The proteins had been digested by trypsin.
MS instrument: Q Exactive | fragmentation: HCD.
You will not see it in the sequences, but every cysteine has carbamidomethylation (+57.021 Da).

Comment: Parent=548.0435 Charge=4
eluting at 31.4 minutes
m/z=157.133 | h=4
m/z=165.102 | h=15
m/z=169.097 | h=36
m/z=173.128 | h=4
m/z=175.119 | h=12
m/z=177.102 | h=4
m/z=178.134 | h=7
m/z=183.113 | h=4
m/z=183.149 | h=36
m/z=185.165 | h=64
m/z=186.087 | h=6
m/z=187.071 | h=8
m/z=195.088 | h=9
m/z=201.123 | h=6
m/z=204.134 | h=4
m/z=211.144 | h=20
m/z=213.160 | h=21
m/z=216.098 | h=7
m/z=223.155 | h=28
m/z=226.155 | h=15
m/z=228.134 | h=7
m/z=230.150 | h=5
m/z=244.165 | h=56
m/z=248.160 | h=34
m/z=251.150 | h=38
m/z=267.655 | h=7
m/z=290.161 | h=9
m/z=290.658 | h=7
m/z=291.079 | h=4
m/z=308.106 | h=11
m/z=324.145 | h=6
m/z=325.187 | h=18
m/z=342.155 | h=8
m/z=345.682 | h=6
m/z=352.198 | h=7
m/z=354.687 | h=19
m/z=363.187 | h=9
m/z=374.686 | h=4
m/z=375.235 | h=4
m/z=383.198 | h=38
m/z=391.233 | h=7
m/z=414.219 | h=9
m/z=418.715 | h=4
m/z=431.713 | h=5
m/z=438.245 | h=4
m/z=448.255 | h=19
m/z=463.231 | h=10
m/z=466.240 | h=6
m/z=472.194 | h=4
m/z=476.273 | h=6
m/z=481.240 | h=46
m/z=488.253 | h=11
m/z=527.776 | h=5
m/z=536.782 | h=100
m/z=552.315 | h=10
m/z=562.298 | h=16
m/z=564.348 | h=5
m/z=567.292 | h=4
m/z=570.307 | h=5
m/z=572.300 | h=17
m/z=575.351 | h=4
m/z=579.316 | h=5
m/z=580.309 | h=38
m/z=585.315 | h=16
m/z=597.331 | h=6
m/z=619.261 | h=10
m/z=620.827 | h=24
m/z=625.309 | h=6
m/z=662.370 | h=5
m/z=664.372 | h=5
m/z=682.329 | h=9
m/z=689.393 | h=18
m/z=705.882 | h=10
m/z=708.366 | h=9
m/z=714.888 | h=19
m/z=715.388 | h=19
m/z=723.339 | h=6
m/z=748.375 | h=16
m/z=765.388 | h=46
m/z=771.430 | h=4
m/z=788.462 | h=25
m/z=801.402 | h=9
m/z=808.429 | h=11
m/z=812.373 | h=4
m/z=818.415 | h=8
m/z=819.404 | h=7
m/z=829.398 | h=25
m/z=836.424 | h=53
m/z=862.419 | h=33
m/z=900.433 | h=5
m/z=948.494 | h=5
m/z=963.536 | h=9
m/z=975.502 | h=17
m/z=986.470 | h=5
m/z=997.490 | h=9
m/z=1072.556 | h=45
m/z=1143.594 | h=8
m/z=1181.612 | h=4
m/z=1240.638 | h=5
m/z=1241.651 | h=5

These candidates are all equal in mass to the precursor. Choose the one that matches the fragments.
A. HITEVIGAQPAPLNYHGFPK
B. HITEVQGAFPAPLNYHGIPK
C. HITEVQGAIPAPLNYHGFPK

C, which is HITEVQGAIPAPLNYHGFPK. Matched b and y fragment ions: 24 for A, 13 for B and 29 for C.

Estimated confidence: firm, 99%
Labelled peaks:
ion	m/z
PA internal	169.097
IP-CO internal	183.149
QG internal	186.087
HG internal	195.088
IP internal	211.144
a_2	223.155
y_2-H2O	226.155
VQ internal	228.134
y_2	244.165
b_2	251.150
b_5^2+	290.658
PLN internal	325.187
HGF internal	342.155
b_6-H2O^2+	345.682
b_3	352.198
b_6^2+	354.687
b_7^2+	383.198
y_3	391.233
y_11^3+	414.219
b_8^2+	418.715
y_7^2+	431.713
y_4	448.255
b_4-H2O	463.231
NYHG internal	472.194
b_4	481.240
y_8^2+	488.253
y_9^2+	536.782
a_5	552.315
b_5-H2O	562.298
y_16^3+	570.307
y_10^2+	572.300
b_5	580.309
y_5	585.315
y_11^2+	620.827
PLNYH internal	625.309
b_13^2+	664.372
PLNYHG internal	682.329
b_6	708.366
y_6	748.375
b_7	765.388
a_8	808.429
b_8-H2O	818.415
b_8-NH3	819.404
b_8	836.424
y_7	862.419
y_8	975.502
y_9	1072.556
y_10	1143.594
y_11	1240.638
y_11 M+1	1241.651
Looks chimeric with: VITGLGHTSLSVLDTK, charge 3, m/z 547.65; its peaks: b_2 213.160, y_2 248.160, y_3 363.187, y_4 476.273, y_6 662.370, y_9 963.536